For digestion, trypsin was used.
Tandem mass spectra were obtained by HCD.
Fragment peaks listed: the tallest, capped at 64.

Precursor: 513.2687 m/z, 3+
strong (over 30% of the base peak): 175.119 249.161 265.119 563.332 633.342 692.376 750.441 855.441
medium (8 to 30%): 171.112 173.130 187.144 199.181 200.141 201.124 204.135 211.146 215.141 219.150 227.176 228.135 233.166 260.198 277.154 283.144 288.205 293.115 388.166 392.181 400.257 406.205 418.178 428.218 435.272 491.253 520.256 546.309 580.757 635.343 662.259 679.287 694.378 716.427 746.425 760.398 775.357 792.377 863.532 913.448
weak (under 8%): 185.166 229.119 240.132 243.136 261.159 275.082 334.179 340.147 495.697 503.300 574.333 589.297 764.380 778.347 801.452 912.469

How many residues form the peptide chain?
It contains 12 residues.

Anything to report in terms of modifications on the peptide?
Yes, the peptide has carbamidomethylation on C3 and carbamidomethylation on C10.

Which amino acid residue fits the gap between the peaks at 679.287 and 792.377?
The gap amounts to 113.090; the matching residue is leucine or isoleucine (L/I) at residue mass 113.084.

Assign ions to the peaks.
240.13 → b2-H2O
340.15 → b5^2+
418.18 → b3
520.26 → y4
633.34 → y5
662.26 → b5-NH3
679.29 → b5
746.43 → y6
764.38 → a6
775.36 → b6-NH3
792.38 → b6

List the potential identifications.
1. KEC[Carbamidomethyl]FNLILNC[Carbamidomethyl]VK [almost certain, 99%]

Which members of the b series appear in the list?
b3, b5 and b6.

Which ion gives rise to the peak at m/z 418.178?
The ion observed at m/z 418.178 is b3. It represents the first 3 residues (KEC), charge 1+.